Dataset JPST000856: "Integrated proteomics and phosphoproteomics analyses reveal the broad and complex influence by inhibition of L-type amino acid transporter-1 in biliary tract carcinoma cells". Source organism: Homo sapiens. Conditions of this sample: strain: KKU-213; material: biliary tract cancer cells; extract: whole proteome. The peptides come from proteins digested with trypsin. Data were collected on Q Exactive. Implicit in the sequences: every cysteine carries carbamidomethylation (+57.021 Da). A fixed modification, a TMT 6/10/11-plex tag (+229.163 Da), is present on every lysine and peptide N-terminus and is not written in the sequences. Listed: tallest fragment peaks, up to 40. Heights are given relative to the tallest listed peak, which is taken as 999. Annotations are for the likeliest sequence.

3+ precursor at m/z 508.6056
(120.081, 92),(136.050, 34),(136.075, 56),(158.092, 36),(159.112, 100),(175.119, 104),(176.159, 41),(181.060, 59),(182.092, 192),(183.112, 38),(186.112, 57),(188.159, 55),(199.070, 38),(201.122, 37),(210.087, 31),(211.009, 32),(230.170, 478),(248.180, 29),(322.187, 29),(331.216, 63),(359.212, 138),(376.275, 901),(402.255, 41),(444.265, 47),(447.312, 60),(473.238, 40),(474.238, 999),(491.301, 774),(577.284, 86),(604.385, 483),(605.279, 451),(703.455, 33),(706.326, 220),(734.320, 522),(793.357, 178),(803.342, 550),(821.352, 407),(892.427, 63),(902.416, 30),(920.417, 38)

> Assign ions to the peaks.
{"376.275": "y1 +K", "491.301": "y2 +D", "604.385": "y3 +L", "703.455": "y4 +V", "359.212": "b1 +E", "474.238": "b2 +D", "605.279": "b3 +M", "734.320": "b4 +E", "821.352": "b5 +S", "920.417": "b6 +V", "803.342": "b5-H2O", "902.416": "b6-H2O", "331.216": "a1", "577.284": "a3", "706.326": "a4", "793.357": "a5", "892.427": "a6", "230.170": "cleaved tag"}

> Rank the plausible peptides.
  EDMESVLDK (very high)